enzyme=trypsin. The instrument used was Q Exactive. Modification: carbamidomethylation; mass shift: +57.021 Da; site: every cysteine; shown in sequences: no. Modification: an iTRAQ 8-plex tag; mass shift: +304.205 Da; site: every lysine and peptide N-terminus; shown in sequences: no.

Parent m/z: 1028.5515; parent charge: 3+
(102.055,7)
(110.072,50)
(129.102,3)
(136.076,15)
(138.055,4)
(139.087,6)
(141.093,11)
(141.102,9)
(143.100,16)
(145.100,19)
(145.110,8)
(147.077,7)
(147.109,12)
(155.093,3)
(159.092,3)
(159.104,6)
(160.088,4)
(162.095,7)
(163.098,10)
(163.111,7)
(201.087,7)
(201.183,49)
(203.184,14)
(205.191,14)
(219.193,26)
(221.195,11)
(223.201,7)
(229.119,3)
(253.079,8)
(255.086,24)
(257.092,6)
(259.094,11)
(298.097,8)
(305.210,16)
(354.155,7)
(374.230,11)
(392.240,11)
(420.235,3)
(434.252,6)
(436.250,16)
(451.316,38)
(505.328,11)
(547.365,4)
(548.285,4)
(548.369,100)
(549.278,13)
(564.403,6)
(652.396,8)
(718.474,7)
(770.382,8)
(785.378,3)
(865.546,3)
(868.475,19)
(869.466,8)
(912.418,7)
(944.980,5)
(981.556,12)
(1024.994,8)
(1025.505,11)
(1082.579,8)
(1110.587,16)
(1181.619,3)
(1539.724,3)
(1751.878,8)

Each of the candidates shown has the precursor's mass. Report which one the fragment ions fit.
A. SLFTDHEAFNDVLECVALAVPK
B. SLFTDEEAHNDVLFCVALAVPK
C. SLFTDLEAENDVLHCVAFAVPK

The answer is C. b and y ions that find a matching peak: 7 for A, 7 for B and 15 for C.

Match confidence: near certain, 99%
Peak identities:
y1	451.316
y2	548.369
y4	718.474
y5	865.546
b1	392.240
b2	505.328
b3	652.396
b5	868.475
b6	981.556
b7	1110.587
b8	1181.619
b11	1539.724
b13	1751.878
b14++	944.980
b15++	1024.994
immonium E	102.055
immonium H	110.072
tag ion	305.210
b15++ isotope	1025.505